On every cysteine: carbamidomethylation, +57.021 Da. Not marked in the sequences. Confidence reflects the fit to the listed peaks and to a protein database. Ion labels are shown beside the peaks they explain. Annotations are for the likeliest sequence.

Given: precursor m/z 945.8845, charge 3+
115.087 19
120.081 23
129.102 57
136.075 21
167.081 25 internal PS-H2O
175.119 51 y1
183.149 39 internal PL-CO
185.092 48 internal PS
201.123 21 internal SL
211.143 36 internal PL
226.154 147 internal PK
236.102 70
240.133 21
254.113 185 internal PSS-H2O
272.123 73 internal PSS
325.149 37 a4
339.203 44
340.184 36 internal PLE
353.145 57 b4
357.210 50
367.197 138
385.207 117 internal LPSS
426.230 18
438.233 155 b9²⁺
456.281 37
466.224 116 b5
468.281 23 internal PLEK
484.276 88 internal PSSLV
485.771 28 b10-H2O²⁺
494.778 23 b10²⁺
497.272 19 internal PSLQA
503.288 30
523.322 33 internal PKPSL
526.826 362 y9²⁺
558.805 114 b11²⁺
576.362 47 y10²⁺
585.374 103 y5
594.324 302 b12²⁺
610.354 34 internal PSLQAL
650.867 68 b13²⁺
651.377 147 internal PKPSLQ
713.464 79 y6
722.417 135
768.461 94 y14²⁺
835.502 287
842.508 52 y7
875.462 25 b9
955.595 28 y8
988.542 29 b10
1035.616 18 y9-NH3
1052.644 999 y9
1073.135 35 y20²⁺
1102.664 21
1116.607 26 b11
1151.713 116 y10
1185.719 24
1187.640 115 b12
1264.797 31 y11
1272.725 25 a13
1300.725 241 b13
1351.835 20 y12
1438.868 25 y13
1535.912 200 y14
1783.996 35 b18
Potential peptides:
* (pyro)-QSGPLPKPSLQALPSSLVPLEKPVTLR (very high)
Theoretical neutral mass: 2834.6270 Da | Cleavages seen: 18 of 26 | Organism: Homo sapiens | Precursor neutral mass: 2834.632 Da | Residues the ladder does not order: Q1-P4, P6-K7, P8-S9, P23-L26

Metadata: Sample origin: Homo sapiens. Spectra were acquired by HCD fragmentation.